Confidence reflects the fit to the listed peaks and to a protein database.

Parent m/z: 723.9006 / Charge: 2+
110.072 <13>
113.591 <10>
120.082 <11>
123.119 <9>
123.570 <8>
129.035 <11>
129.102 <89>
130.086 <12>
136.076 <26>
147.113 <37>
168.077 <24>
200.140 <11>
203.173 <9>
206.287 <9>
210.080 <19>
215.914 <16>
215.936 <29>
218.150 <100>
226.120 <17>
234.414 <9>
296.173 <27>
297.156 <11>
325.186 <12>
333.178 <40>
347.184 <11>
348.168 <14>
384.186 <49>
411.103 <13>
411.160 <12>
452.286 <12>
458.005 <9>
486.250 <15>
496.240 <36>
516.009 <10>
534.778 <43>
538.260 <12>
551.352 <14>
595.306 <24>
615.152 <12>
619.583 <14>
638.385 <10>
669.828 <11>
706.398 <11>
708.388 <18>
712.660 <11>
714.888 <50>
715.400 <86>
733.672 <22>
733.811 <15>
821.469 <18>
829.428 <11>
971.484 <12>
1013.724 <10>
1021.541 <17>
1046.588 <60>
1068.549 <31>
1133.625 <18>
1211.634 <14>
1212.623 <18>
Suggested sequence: QGKSPQLLVYDAK
Match confidence: 99%
Mods: none; Formula: C65H107N17O20; Monoisotopic mass: 1445.7878 Da; Share of listed intensity explained: 62%; Bonds covered: 9 of 12; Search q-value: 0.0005; From protein: Ig kappa chain V-V region MOPC 149 (P01636); Precursor neutral mass: 1445.787 Da
Matched peaks: y1 at 147.113, y2 at 218.150, y3 at 333.178, y4 at 496.240, y5 at 595.306, y6 at 708.388, y7 at 821.469, y9 at 1046.588, y10 at 1133.625, y1-18 at 129.102, y1-17 at 130.086, y2-18 at 200.140, b2-18 at 168.077, b3-18 at 296.173, b3-17 at 297.156, b4-17 at 384.186, b11-18 at 1211.634, b11-17 at 1212.623, p-18^2+ at 714.888, p-17^2+ at 715.400, internal PQ at 226.120, internal PQLL at 452.286, internal PQLLV at 551.352, immonium Y at 136.076

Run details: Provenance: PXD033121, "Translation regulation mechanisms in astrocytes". Sample species: Mus musculus. The peptides result from digestion with trypsin. Recorded with HCD fragmentation (instrument: Q Exactive HF).